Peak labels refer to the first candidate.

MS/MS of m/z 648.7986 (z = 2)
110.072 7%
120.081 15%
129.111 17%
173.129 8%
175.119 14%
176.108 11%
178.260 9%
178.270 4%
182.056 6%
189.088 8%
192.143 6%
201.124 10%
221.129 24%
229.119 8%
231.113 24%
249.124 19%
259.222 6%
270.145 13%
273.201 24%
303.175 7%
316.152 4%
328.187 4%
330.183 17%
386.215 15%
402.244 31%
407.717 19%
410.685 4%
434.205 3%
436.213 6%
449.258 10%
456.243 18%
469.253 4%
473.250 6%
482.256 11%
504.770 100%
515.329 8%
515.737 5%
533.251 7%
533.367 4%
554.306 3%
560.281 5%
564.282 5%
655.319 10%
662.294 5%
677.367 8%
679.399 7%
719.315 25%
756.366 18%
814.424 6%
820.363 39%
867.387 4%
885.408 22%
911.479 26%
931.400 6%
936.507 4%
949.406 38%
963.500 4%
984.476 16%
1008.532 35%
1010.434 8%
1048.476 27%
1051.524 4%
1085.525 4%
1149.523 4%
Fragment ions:
y1 +R	175.119
y3 +PN	386.215
y4 +M[Oxidation]	533.251
y5 +E	662.294
y6 +G	719.315
y7 +T	820.363
y7++	410.685
y8 +E	949.406
y9 +V	1048.476
y10 +T	1149.523
b2 +FT	249.124
y4-CH4SO	469.253
y6-CH4SO	655.319
y7-CH4SO	756.366
y8-CH4SO	885.408
y8-H2O	931.400
y9-CH4SO	984.476
y9-H2O++	515.737
y10-CH4SO	1085.525
b2-H2O	231.113
b3-H2O	330.183
a2	221.129
immonium F	120.081
Interpretation: FTVETGEM[Oxidation]PNR [very strong]
Molecular formula: C54H85N15O20S
Precursor error: +0.8 ppm
Share of listed intensity explained: 43%
Backbone bonds with an ion: 9 of 10
Neutral mass: 1295.583 Da
Residues the ladder does not order: P9-N10

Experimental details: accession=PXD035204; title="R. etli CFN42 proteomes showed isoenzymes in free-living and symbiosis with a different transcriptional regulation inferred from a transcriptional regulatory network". Source species: Rhizobium etli CFN 42. The sample: strain: CFN42; material: free-living cells; setting: free-living culture; time: 6 h growth; medium: minimal medium with ammonium chloride and succinate. Proteins were cut into peptides with trypsin. Acquired on LTQ with HCD.